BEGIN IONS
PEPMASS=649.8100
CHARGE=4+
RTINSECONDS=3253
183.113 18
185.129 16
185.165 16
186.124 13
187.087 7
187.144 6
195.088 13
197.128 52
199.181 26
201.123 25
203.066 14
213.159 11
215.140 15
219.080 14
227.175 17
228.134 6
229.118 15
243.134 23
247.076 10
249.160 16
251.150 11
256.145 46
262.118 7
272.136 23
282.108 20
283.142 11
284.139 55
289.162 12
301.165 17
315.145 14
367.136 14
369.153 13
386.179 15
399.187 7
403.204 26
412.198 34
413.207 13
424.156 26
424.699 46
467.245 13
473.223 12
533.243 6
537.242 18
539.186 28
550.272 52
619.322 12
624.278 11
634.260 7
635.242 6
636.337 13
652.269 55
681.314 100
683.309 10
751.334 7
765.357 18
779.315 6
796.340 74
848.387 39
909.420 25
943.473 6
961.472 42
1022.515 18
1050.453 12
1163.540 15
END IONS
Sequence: DSPVIDGHNDLPWQLLDMFNNR
Confidence: confident
PTMs: none; Formula: C114H170N32O36S; Bonds covered: 11 of 21; Protein match: Dipeptidase 1 (DPEP1, P16444); Residues: 29-50; Measured neutral mass: 2595.211 Da; Order not fixed by the main ion series: D1-S2, P3-V4, I5-D10, P12-Q14, N21-R22
Assignments: 289.162 y2, 403.204 y3, 550.272 y4, 681.314 y5, 796.340 y6, 909.420 y7, 1022.515 y8, 203.066 b2, 399.187 b4, 1050.453 b10, 1163.540 b11, 272.136 y2-NH3, 386.179 y3-NH3, 533.243 y4-NH3, 779.315 y6-NH3, 282.108 b3-H2O, 367.136 int. HND, 412.198 int. PWQ, 424.156 int. DGHN, 619.322 int. PVIDGH

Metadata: The sample under study is from Homo sapiens. The study asks whether protein cargo in exosomes stays ubiquitylated, by profiling the proteome and ubiquitylation sites of human urinary exosomes. Exosome proteins were fractionated and analysed as a total proteome. Ubiquitin-remnant peptides were enriched by immunoprecipitation to map ubiquitylation sites and linkage types. Sample details: material: urinary exosomes. Cleavage enzyme: trypsin. These are HCD spectra.